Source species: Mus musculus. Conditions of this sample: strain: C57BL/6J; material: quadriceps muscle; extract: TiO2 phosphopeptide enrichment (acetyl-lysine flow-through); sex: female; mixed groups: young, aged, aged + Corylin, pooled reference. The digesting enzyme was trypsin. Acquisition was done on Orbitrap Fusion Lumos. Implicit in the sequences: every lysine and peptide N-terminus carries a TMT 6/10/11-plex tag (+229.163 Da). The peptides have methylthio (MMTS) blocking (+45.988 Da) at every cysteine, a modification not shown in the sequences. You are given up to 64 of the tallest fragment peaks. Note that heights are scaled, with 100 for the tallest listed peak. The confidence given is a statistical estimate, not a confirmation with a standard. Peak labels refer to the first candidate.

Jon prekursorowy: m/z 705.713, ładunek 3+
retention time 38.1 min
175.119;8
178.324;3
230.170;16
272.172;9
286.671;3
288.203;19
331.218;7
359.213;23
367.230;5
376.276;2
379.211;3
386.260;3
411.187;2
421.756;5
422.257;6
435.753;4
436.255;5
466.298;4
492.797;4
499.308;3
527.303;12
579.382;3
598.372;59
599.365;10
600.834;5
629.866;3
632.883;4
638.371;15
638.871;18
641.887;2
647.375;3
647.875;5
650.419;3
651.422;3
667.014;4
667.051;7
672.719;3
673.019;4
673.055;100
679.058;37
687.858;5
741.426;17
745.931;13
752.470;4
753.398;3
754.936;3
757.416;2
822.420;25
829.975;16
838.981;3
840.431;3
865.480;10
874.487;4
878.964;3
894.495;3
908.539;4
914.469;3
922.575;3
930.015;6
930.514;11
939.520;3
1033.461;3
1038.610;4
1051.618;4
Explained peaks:
y1+ +R	175.119
y2+ +I	288.203
y7+	741.426
y9++ +PK	598.372
y14++	878.964
b1+ +E	359.213
b3+ +PA	527.303
b5+ +PE	753.398
b8++ +S(+79.97)PK	687.858
b13++	914.469
y10-H3PO4++	632.883
y12-H3PO4++	745.931
y14-H3PO4++	829.975
b6-H3PO4+	822.420
b8-H3PO4++	638.871
b13-H3PO4++	865.480
a1+	331.218
a3+	499.308
p-H3PO4+++	673.055
intact tag	230.170
Peptide: EPAPES(+79.97)PKPAGVEIR
Confidence: 0.99
Modifications: phosphorylation on S6
Intensity explained: 62%
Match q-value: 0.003
Source protein: Dihydropyrimidinase-like 3 (Dpysl3, E9PWE8)
Protein positions: 96-110
Organism: Mus musculus
Stretches of unproven order: P2-A3, P4-E5, P7-K8, P9-E13